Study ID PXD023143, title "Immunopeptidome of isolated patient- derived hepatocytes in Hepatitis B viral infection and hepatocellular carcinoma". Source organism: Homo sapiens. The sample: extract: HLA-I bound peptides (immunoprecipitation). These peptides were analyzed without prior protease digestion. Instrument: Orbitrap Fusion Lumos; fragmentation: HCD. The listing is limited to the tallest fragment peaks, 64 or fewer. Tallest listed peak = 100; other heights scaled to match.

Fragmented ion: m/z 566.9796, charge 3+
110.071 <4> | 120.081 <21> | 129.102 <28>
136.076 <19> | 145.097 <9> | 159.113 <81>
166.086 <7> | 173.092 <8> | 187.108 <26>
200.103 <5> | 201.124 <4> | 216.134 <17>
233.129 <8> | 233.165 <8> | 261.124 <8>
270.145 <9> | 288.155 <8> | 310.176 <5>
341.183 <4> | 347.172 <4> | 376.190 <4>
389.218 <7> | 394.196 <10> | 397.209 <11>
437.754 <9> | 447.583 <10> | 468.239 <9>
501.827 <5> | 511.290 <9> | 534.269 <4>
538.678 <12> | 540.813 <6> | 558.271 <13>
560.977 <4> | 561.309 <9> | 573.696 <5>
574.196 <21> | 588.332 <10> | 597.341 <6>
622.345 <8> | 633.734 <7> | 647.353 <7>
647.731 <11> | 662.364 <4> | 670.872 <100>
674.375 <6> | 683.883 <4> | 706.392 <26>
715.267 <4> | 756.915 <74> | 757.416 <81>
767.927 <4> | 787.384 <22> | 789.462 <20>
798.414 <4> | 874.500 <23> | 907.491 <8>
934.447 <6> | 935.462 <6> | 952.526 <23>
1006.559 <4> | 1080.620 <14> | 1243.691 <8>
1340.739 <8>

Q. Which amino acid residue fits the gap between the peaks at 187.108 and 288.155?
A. For a gap of 101.047, the match is threonine (T), with residue mass 101.048.

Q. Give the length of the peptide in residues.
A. 14 residues long.

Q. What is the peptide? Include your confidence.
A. SVTAPYKYPRKIEF
Estimated confidence: 0.99

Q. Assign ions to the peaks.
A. 120.081 [imm. F] | 136.076 [imm. Y] | 145.097 [int. TA-CO] | 159.113 [a2] | 166.086 [y1] | 173.092 [int. TA] | 187.108 [b2] | 201.124 [int. VT] | 233.129 [int. PY-CO] | 261.124 [int. PY] | 270.145 [b3-H2O] | 288.155 [b3] | 341.183 [b4-H2O] | 389.218 [int. PYK] | 540.813 [y8^2] | 560.977 [precursor-H2O^3] | 561.309 [precursor-NH3^3] | 622.345 [y9^2] | 662.364 [y10-NH3^2] | 670.872 [y10^2] | 706.392 [y11^2] | 756.915 [y12^2] | 757.416 [y12^2 isotope] | 789.462 [y6] | 952.526 [y7] | 1080.620 [y8] | 1243.691 [y9] | 1340.739 [y10]

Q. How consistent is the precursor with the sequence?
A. Error +1.7 ppm vs. calculated m/z 566.9786.

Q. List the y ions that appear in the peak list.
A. y1, y6, y7, y8, y9, y10, y11 and y12.